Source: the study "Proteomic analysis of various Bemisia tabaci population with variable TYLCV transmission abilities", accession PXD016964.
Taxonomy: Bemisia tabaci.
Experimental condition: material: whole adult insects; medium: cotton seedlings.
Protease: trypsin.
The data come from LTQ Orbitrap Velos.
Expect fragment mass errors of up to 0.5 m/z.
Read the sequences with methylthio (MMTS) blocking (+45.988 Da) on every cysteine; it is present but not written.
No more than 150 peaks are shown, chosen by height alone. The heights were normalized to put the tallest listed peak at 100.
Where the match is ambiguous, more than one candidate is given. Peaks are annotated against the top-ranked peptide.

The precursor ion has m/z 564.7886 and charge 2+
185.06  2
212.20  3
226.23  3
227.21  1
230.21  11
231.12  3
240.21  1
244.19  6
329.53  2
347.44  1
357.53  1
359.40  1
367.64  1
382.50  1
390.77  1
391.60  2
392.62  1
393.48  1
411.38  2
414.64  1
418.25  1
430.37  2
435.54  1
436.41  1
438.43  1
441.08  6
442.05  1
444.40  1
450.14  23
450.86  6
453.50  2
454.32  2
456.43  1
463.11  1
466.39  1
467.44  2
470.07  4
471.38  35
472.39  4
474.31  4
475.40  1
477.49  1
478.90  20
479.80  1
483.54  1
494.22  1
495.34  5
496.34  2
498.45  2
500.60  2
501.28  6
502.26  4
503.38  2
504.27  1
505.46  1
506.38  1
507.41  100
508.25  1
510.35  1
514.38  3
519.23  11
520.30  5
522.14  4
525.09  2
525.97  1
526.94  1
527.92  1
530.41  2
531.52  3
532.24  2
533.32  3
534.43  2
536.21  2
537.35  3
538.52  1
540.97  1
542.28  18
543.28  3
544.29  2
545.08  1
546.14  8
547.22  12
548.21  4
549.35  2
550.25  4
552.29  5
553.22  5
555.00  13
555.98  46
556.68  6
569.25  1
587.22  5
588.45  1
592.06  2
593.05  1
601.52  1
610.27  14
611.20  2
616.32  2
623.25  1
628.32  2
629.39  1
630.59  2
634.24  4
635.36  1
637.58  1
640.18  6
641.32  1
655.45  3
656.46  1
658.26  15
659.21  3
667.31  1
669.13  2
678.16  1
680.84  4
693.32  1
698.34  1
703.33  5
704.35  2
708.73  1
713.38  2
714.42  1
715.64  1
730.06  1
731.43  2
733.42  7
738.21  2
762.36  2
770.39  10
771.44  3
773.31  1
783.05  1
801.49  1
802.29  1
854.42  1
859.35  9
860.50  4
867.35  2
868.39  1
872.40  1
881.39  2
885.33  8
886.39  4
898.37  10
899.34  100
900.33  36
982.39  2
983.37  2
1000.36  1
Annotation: 244.19 -> y2; 478.90 -> y8^2; 495.34 -> b5; 496.34 -> b5 iso1; 501.28 -> y4-H2O; 507.41 -> y9^2; 519.23 -> y4; 520.30 -> y4 iso1; 555.98 -> prec-H2O^2; 610.27 -> b6; 611.20 -> b6 iso1; 634.24 -> y5; 635.36 -> y5 iso1; 738.21 -> b7; 762.36 -> y6; 859.35 -> y7; 860.50 -> y7 iso1; 885.33 -> b8; 886.39 -> b8 iso1; 982.39 -> b9; 983.37 -> b9 iso1
Potential peptides:
1. DGPPKDQFPK 0.99
Modified residues: none | Intensity explained: 32% | Cleavages seen: 9 of 9 | Protein match: Phosphoglycerate mutase (BEMITA_LOCUS7325, A0A7S5HG58) | Taxon: Bemisia tabaci | Neutral mass: 1127.563 Da